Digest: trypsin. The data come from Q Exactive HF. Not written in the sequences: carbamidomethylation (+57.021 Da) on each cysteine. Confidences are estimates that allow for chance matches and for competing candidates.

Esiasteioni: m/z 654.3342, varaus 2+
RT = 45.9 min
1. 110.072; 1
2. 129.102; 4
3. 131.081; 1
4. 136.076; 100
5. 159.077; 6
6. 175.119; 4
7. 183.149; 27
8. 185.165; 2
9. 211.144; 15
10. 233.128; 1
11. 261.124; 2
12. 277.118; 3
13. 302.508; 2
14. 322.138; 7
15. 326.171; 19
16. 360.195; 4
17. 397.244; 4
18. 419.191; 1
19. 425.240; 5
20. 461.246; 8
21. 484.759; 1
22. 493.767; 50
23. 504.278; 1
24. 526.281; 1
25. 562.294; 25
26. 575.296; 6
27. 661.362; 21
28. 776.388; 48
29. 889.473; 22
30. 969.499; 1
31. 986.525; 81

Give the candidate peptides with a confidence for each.
  TGYPLDVTTGQR, 99%

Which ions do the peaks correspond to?
a2 131.081, immonium Y 136.076, b2 159.077, y1 175.119, internal PL-28 183.149, internal PL 211.144, internal YP-28 233.128, internal YP 261.124, b3 322.138, internal PLD 326.171, y3 360.195, b4 419.191, internal PLDV 425.240, y4 461.246, y9-18^2+ 484.759, y9^2+ 493.767, y5 562.294, y10^2+ 575.296, y6 661.362, y7 776.388, y8 889.473, y9-17 969.499, y9 986.525

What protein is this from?
RRM domain-containing protein (A0A7M7QAP7), residues 209 to 220 (shared; other genes: 25).

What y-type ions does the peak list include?
y1, y3, y4, y5, y6, y7, y8, y9 and y10.

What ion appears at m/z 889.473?
The peak at m/z 889.473 is the ion y8, which here means the last 8 residues (LDVTTGQR), charge 1+.